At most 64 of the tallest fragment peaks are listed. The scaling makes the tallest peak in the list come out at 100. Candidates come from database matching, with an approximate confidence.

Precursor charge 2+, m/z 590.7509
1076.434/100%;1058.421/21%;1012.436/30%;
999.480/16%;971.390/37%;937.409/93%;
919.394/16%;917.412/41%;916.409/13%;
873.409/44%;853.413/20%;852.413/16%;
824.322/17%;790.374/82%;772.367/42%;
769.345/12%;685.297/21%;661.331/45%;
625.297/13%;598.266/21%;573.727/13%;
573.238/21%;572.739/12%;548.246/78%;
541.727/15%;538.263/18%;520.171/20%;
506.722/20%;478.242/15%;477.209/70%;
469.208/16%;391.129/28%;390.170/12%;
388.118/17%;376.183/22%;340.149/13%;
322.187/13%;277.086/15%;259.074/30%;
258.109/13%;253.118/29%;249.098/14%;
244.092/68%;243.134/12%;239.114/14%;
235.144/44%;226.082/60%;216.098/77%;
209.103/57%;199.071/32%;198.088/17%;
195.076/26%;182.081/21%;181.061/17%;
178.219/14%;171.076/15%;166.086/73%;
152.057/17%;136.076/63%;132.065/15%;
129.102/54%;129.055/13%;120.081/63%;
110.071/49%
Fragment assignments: 166.086 (y1) | 253.118 (y2) | 340.149 (y3) | 477.209 (y4) | 548.246 (y5) | 661.331 (y6) | 790.374 (y7) | 937.409 (y8) | 469.208 (y8++) | 244.092 (b2) | 391.129 (b3) | 520.171 (b4) | 772.367 (y7-H2O) | 873.409 (y8-CH4SO) | 919.394 (y8-H2O) | 226.082 (b2-H2O) | 824.322 (b7-NH3) | 216.098 (a2) | 209.103 (int. AH) | 243.134 (int. EL) | 259.074 (int. EM[Oxidation]-H2O) | 277.086 (int. EM[Oxidation]) | 322.187 (int. LAH) | 390.170 (int. M[Oxidation]EL) | 110.071 (H immonium) | 120.081 (F immonium)
Proposed peptide: NEM[Oxidation]ELAHSSF - very strong
Modified residues: oxidation on M3; Formula: C49H73N13O19S; Calculated monoisotopic mass: 1179.4866 Da; Backbone bonds with an ion: 8 of 9; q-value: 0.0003; Protein match: ATP-binding cassette sub-family A member 6 (ABCA6, Q8N139); Residues: 811-820; Stretches of unproven order: N1-E2

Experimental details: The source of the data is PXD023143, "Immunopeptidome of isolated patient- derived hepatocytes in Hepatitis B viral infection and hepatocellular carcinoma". Organism: Homo sapiens. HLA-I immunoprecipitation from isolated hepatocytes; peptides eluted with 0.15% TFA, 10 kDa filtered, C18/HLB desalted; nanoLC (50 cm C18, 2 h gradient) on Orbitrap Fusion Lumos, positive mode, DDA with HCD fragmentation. Keep in mind that nobody digested this sample with a protease before measuring it. MS/MS on Orbitrap Fusion Lumos, fragmentation by HCD.